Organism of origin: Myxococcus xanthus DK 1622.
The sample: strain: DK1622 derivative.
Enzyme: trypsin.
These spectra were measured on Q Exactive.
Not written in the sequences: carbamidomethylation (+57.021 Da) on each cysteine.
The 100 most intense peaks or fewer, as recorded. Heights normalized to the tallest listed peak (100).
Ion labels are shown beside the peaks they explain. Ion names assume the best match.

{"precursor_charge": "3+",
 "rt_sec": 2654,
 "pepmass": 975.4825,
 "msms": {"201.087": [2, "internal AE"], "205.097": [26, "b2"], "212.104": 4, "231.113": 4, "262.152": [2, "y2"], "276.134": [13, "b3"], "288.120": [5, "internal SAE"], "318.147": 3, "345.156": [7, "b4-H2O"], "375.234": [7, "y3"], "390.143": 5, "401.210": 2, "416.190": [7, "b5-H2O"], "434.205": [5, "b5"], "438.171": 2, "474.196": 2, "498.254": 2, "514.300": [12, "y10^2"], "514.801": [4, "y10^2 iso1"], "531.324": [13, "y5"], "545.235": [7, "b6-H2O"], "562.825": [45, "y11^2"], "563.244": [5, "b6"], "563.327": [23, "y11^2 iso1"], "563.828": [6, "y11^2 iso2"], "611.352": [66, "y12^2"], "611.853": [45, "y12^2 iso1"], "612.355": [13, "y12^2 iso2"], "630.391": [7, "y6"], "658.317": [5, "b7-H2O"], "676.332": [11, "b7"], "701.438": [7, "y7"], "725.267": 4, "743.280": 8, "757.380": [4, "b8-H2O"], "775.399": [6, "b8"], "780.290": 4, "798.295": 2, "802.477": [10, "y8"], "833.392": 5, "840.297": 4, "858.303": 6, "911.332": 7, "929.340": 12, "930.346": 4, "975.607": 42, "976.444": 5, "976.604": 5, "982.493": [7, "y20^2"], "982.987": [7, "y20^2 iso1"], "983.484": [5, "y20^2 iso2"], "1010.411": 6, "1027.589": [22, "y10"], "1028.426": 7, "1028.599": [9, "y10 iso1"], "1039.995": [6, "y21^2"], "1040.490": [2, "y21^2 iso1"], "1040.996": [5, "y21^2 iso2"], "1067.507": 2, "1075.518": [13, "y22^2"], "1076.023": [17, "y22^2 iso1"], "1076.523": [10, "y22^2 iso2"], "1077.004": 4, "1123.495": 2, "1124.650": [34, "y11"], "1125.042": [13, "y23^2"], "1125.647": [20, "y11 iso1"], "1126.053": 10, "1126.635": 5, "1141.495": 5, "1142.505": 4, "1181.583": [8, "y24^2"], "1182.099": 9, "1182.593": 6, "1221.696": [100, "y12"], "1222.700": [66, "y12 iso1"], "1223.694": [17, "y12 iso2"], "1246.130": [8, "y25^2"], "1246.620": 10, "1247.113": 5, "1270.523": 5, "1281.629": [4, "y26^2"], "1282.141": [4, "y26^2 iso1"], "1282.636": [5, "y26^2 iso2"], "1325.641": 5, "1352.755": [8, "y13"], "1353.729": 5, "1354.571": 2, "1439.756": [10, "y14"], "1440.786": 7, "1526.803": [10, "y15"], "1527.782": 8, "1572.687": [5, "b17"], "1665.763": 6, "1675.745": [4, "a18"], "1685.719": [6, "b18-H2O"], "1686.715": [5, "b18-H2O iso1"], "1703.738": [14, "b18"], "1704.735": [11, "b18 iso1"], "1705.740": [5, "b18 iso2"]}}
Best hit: GFASAELVADGEGGHSSMPPPQTAVGVLSR, probability 99%
Mods: none
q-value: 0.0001
Source protein: Peptidase, M20E (Gly-X carboxypeptidase) subfamily (MXAN_2289, Q1DA13)
Location: 243-272
Protein's organism: Myxococcus xanthus
Precursor neutral mass: 2923.426 Da
Residues the ladder does not order: G1-F2, G11-H15, P21-Q22, G26-V27, S29-R30